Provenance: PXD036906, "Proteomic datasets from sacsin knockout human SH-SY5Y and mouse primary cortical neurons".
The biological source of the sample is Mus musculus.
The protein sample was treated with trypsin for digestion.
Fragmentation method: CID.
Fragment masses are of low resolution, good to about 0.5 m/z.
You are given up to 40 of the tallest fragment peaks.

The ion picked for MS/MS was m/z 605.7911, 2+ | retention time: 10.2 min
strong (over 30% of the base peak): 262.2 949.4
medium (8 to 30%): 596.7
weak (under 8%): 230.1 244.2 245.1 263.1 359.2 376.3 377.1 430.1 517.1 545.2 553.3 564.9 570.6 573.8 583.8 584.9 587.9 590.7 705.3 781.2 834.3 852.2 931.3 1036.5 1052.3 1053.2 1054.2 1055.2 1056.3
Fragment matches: 245.1 y2-NH3 | 262.2 y2 | 359.2 b1 | 377.1 y3 | 596.7 precursor-H2O²⁺ | 852.2 y8 | 949.4 b7
Match: [+229.1629]-EASSTEDSR
Reliability: confident
PTMs: a TMT 6/10/11-plex tag on the N-terminus
Chemical formula: C44[13C]4H80N13[15N]O22
Theoretical neutral mass: 1209.5676 Da
Precursor error: +0.0 ppm
Share of listed intensity explained: 75%
Protein's organism: Mus musculus
Neutral mass: 1209.568 Da
Order not fixed by the main ion series: A2-E6, S8-R9